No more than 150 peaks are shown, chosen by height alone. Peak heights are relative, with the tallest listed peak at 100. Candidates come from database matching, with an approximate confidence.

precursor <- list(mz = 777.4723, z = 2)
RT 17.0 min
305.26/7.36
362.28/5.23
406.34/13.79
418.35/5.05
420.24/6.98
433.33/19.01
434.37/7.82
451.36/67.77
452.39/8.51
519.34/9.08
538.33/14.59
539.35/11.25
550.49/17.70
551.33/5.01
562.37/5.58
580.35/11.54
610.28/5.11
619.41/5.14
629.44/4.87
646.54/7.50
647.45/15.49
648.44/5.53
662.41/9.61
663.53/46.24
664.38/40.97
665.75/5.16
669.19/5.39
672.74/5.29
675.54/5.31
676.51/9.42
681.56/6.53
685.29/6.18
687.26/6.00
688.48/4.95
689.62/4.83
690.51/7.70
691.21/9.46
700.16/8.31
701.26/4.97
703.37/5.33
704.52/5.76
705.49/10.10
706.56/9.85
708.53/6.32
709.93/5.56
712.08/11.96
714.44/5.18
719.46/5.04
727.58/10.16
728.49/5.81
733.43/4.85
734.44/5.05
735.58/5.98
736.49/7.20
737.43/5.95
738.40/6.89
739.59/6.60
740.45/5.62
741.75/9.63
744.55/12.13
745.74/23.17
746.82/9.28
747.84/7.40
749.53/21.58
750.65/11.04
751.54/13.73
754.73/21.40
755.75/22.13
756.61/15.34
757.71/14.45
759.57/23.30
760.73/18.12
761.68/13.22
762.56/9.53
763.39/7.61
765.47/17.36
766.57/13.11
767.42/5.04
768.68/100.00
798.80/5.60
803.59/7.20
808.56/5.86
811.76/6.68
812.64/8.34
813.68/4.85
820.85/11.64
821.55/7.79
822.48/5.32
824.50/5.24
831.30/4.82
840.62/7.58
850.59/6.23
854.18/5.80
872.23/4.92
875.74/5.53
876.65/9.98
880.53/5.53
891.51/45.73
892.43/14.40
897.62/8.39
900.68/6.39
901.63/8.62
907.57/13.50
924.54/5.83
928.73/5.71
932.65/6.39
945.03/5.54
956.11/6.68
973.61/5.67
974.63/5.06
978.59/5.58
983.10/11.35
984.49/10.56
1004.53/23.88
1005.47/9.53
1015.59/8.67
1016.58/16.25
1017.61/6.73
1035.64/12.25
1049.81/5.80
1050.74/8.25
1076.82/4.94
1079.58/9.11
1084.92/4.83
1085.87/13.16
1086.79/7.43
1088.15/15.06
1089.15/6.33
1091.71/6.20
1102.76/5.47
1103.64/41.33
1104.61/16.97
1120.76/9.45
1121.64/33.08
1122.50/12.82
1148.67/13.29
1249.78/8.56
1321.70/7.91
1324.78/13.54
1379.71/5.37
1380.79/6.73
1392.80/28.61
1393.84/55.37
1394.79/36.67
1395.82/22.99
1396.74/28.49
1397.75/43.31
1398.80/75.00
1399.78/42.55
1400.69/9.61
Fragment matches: y1 +K(tmtpro) (451.36) | y2 +V (550.49) | y3 +L (663.53) | y5 +ED (907.57) | y6 +Q (1035.64) | y7 +L (1148.67) | b1 +(tmtpro)-T (406.34) | b2 +L (519.34) | b3 +Q (647.45) | b5 +ED (891.51) | b6 +L (1004.53) | b7 +V (1103.64) | y1-H2O (433.33) | y3-NH3 (646.54) | b3-H2O (629.44) | a3 (619.41) | precursor-H2O++ (768.68) | y1 13C (452.39) | y2 13C (551.33) | b3 13C (648.44) | b5 13C (892.43) | b6 13C (1005.47) | b7 13C (1104.61)
Assignment: (tmtpro)-TLQEDLVK(tmtpro), 98%
Modified residues: a TMTpro tag on the N-terminus and a TMTpro tag on K8 | Molecular formula: C57[13C]14H122N12[15N]4O21 | Theoretical neutral mass: 1552.9322 Da | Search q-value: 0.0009 | Source protein: DNA-directed RNA polymerase II subunit RPB1 (POLR2A, P24928) | Measured neutral mass: 1552.930 Da | Stretches of unproven order: E4-D5

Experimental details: Derived from Homo sapiens. Recorded for this sample: strain: HEK293T; material: cultured cells; extract: AHA-labelled newly synthesized proteins, streptavidin enrichment. The peptides result from digestion with trypsin. Instrument: Orbitrap Fusion Lumos, CID. Fragments were measured at unit resolution, so match them within 0.5 m/z.